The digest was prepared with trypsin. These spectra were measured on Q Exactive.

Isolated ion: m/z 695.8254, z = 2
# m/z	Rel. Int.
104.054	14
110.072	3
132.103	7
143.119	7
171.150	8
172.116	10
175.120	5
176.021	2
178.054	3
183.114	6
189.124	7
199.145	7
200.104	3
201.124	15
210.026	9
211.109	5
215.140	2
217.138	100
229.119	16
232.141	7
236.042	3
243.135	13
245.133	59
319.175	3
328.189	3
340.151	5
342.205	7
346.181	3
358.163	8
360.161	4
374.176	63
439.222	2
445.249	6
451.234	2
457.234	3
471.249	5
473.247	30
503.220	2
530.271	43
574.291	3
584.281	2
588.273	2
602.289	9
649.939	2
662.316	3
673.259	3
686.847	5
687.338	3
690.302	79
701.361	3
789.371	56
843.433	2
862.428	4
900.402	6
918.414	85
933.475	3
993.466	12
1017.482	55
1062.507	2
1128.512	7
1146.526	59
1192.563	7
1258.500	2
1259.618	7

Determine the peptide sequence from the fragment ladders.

Precursor m/z 695.8254, charge 2+, neutral mass 1389.636 Da.

y ladder, read from the C-terminal end, beginning with water plus a proton (19.018):
y1 175.120: +156.102 = R
y2 232.141: +57.021 = G
y3 319.175: +87.034 = S
y ion 530.271: +211.096 = a gap that could be N + P
y ion 690.302: +160.031 = C(+57.02)
y ion 789.371: +99.069 = V
y ion 1017.482: +228.111 = a gap that could be D + L/I, or E + V, or M + P
y ion 1146.526: +129.044 = E
y ion 1259.618: +113.092 = L/I
The whole peptide (MH+) lies 131.03 above the last y ion, matching M

From a start of one proton (1.007), the b ions read from the N-terminal end:
b2 245.133: +244.126 = a gap that could be F + P, or L/I + M
b3 374.176: +129.043 = E
b4 473.247: +99.071 = V
b5 602.289: +129.042 = E
b6 701.361: +99.072 = V
b8 918.414: +217.053 = a gap that could be C(+57.02) + G

Between the cleavages of b 918.414 and y 530.271, by the precursor mass: 57.03 = G
Between the cleavages of b 918.414 and y 319.175, by the precursor mass: 154.06 = a gap that could be G + P

The steps fix MLEVEVC[Carbamidomethyl]G[154.06]SGR, where a mass stands for residues that they leave open. Read L as L or I.

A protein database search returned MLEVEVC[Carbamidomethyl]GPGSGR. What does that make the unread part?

PG accounts for the 154.06 gap (calc. 154.074).
Peptide mass: 1389.638 Da (calculated).

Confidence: 99%
Fragment ions:
mz,ion
175.120,y1
232.141,y2
319.175,y3
530.271,y6
690.302,y7
789.371,y8
1017.482,y10
1146.526,y11
1259.618,y12
245.133,b2
374.176,b3
473.247,b4
602.289,b5
701.361,b6
918.414,b8
1128.512,y11-H2O
584.281,b5-H2O
900.402,b8-H2O
217.138,a2
346.181,a3
445.249,a4
574.291,a5
201.124,internal EV-CO
211.109,internal EV-H2O
215.140,internal LE-CO
229.119,internal EV
243.135,internal LE
328.189,internal VEV
340.151,internal EVE-H2O
342.205,internal LEV
358.163,internal EVE
457.234,internal EVEV
471.249,internal LEVE
104.054,imm. M